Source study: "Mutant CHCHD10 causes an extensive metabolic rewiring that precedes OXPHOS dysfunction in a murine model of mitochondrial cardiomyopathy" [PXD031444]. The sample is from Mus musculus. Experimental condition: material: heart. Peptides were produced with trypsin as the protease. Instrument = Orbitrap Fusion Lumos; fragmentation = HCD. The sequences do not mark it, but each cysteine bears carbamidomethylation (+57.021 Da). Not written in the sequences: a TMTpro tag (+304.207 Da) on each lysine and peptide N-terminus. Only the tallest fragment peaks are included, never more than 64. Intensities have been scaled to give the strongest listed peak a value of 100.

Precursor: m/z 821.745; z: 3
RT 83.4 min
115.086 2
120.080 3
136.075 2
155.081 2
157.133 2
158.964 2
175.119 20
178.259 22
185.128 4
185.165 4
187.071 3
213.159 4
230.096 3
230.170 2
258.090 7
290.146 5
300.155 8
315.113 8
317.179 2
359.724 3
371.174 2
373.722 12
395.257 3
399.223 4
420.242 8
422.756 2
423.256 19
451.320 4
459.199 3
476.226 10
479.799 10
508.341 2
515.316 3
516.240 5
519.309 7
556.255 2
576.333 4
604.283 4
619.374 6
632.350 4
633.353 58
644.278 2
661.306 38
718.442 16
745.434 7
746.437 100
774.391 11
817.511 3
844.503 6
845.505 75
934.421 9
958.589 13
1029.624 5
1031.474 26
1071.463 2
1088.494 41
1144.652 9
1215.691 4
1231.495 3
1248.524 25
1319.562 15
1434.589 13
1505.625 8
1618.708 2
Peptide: DVGGIVLAN[Deamidated]ACGPCIGQWDR
How sure: 99%
Modifications: deamidation on N9
Calculated monoisotopic mass: 2462.2007 Da
Bonds covered: 19 of 19
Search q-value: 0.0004
Taxon: Mus musculus
Residues whose order the peaks leave open: none
Fragment matches: {"GP internal": 155.08, "LA-CO internal": 157.13, "y1": 175.12, "LA internal": 185.13, "IV-CO internal": 185.17, "AN[Deamidated] internal": 187.07, "IV internal": 213.16, "PC-CO internal": 230.10, "PC internal": 258.09, "y2": 290.15, "LAN[Deamidated] internal": 300.16, "CGP internal": 315.11, "PCI internal": 371.17, "VLAN[Deamidated] internal": 399.22, "b1": 420.24, "y3-NH3": 459.20, "y3": 476.23, "y8++": 516.24, "b2": 519.31, "PCIGQ internal": 556.26, "b3": 576.33, "y4": 604.28, "b4": 633.35, "y5-NH3": 644.28, "y5": 661.31, "a5": 718.44, "b5": 746.44, "y6": 774.39, "a6": 817.51, "b6": 845.51, "y7": 934.42, "b7": 958.59, "b8": 1029.62, "y8": 1031.47, "y9-NH3": 1071.46, "y9": 1088.49, "b9": 1144.65, "b10": 1215.69, "y10-NH3": 1231.50, "y10": 1248.52, "y11": 1319.56, "y12": 1434.59, "y13": 1505.63, "y14": 1618.71}